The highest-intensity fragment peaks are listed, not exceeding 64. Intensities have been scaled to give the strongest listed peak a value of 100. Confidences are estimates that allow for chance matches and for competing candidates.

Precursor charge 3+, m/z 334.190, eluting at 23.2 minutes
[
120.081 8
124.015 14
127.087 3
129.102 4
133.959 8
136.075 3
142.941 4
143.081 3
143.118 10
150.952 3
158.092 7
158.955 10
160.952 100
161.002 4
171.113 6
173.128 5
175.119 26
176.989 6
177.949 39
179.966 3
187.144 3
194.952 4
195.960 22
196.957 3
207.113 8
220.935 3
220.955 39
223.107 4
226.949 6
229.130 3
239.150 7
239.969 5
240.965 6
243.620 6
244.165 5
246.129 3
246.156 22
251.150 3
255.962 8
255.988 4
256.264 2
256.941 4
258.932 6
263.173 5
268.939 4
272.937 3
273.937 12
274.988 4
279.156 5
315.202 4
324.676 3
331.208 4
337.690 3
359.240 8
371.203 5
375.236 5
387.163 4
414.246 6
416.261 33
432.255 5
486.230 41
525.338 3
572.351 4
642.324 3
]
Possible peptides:
1. VRDDVGLAR (0.99)
PTMs: none
Cleavages seen: 6 of 8
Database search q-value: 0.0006
Protein: Uncharacterized protein (PTSG_01927, F2TZC9)
Protein positions: 665-673
Measured neutral mass: 999.548 Da
Peak assignments: 120.081 b2-NH3++, 158.092 y1-NH3+, 175.119 y1+, 229.130 y2-NH3+, 239.150 b2-NH3+, 243.620 b4++, 246.156 y2+, 359.240 y3+, 371.203 b3+, 387.163 RDD internal, 416.261 y4+, 486.230 b4+, 642.324 b6+

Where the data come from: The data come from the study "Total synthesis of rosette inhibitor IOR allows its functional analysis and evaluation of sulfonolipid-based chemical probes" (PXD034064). The study examines the function and protein binding partners of the bacterial sulfonolipid IOR-1A, an inhibitor of rosette formation in the choanoflagellate Salpingoeca rosetta. Synthetic photoaffinity IOR probes were applied to live cells or lysates of S. rosetta and of the bacteria Algoriphagus machipongonensis and Echinicola pacifica. After UV crosslinking, probe-bound proteins were enriched and identified by chemical proteomics. Enzymatic digestion was performed using trypsin.